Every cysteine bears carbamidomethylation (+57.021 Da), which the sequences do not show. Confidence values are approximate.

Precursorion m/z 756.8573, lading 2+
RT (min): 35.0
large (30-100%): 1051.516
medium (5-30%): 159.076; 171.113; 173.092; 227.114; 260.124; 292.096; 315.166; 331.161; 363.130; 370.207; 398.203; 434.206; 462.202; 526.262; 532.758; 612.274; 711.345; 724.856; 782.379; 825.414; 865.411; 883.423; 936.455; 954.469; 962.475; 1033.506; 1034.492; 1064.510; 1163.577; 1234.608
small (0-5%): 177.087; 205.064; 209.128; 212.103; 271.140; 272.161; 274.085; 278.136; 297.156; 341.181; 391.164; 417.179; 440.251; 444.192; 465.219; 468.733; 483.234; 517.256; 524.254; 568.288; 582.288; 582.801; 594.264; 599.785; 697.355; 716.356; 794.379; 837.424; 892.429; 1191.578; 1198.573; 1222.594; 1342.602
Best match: VASGM(ox)PATAVEQQHA
ID confidence: high
Mods: oxidation on M5 | Chemical formula: C62H101N19O23S | Error: -2.5 ppm | Intensity explained: 71% | Backbone bonds with an ion: 10 of 14 | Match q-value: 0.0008 | From protein: Glycine zipper domain-containing protein (RvY_13337-1, A0A1D1VW31) | Neutral mass: 1511.700 Da | Peptide ends: one end was not made by the enzyme
Assignments: 227.114 [y2], 483.234 [y4], 612.274 [y5], 711.345 [y6], 782.379 [y7], 883.423 [y8], 954.469 [y9], 1051.516 [y10], 526.262 [y10^2], 599.785 [y11^2], 1342.602 [y13], 171.113 [b2], 315.166 [b4], 462.202 [b5], 465.219 [y4-18], 594.264 [y5-18], 865.411 [y8-18], 936.455 [y9-18], 468.733 [y9-18^2], 1033.506 [y10-18], 1034.492 [y10-17], 517.256 [y10-18^2], 1191.578 [y12-64], 297.156 [b4-18], 398.203 [b5-64], 444.192 [b5-18], 434.206 [a5], 724.856 [precursor-64^2], 159.076 [internal AS], 173.092 [internal AT], 205.064 [internal GM(ox)], 272.161 [internal TAV], 274.085 [internal SGM(ox)-18], 292.096 [internal SGM(ox)], 341.181 [internal PATA], 417.179 [internal M(ox)PAT], 440.251 [internal PATAV]

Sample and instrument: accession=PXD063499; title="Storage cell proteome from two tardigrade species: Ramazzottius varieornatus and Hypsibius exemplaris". The study's record names Ramazzottius varieornatus and Hypsibius exemplaris. Experimental condition: material: storage cells; treatment: starved 48 h. Proteins were digested with trypsin. Peptides were fragmented with HCD and the spectra were recorded on Orbitrap Exploris 480.